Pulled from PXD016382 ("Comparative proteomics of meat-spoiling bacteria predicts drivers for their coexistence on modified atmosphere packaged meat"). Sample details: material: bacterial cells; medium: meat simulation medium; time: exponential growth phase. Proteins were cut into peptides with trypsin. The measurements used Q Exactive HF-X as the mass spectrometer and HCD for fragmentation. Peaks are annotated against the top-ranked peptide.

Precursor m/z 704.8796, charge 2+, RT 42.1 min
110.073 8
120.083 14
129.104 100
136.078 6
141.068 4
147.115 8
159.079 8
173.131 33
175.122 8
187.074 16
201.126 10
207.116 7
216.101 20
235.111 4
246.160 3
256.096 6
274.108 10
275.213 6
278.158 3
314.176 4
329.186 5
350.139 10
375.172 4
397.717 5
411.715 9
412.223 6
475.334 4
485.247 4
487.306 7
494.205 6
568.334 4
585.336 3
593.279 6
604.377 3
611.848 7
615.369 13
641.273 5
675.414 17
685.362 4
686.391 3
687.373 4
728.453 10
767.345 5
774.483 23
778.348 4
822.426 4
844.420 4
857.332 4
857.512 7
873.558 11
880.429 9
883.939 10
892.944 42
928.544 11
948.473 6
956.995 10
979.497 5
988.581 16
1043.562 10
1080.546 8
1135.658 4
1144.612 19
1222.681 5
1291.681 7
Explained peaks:
- y1-H2O, 129.104
- y7, 774.483
- y6, 675.414
- b2, 187.074
- y9, 988.581
- immonium F, 120.083
- y8, 873.558
- b3, 274.108
- int. SFD, 350.139
- a2, 159.079
- y1, 147.115
- y11^2, 611.848
- y2, 275.213
- b3-H2O, 256.096
- y11, 1222.681
- y10, 1135.658
- y4, 475.334
- int. DVV, 314.176
- y10^2, 568.334
- y5, 604.377
Putative peptide: GESFDVVAETVKK [99%]
Mods: none | Precursor error: +14.2 ppm | Share of listed intensity explained: 43% | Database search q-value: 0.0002 | From protein: UPF0210 protein BTBSAS_10170 (BTBSAS_10170, A0A1D2KX52) | Taxon: Brochothrix thermosphacta
Probably co-isolated: SIKPSGDHFTDAEIQQIAR/3 at m/z 705.04, with y1 175.122, b2 201.126, y2 246.160, y4 487.306, y5 615.369, b7 685.362, y6 728.453, b8 822.426, y9 1043.562, y10 1144.612, y11 1291.681